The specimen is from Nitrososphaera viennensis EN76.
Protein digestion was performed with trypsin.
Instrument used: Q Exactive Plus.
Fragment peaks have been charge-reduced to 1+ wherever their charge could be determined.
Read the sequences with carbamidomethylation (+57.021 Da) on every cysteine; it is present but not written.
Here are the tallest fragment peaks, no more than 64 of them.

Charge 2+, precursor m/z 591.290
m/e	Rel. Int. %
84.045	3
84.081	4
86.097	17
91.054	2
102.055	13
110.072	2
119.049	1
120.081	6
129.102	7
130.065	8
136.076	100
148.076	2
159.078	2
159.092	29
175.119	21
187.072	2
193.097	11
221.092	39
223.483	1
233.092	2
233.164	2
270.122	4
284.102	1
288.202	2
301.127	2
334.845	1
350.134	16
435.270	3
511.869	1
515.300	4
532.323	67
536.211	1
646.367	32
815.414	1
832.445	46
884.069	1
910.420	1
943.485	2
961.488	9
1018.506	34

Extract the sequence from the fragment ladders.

Neutral precursor mass: 1180.565 Da, from m/z 591.290 at charge 2+.

y ladder from the C-terminus, baseline water + proton = 19.018:
y1 175.119: +156.101 = R
y2 288.202: +113.083 = L/I
y3 435.270: +147.068 = F
y4 532.323: +97.053 = P
y5 646.367: +114.044 = N
y6 832.445: +186.078 = W
y7 961.488: +129.043 = E
y8 1018.506: +57.018 = G
Beyond the last y ion, up to the whole peptide (MH+): 163.07 = Y

b ions, from the N-terminus, starting at a proton (1.007):
b2 221.092: +220.085 = possibly G + Y (order not shown)
b3 350.134: +129.042 = E
b4 536.211: +186.077 = W

Peptide: YGEWNPFIR | calculated mass: 1180.567 Da. These steps cannot tell L from I.

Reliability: 0.99
Peak labels:
84.05 → imm E-H2O
86.10 → imm L/I
102.06 → imm E
120.08 → imm F
136.08 → imm Y
159.09 → imm W
175.12 → y1
187.07 → int GE
193.10 → a2
221.09 → b2
288.20 → y2
301.13 → int WN
350.13 → b3
435.27 → y3
515.30 → y4-NH3
532.32 → y4
536.21 → b4
646.37 → y5
815.41 → y6-NH3
832.45 → y6
943.49 → y7-H2O
961.49 → y7
1018.51 → y8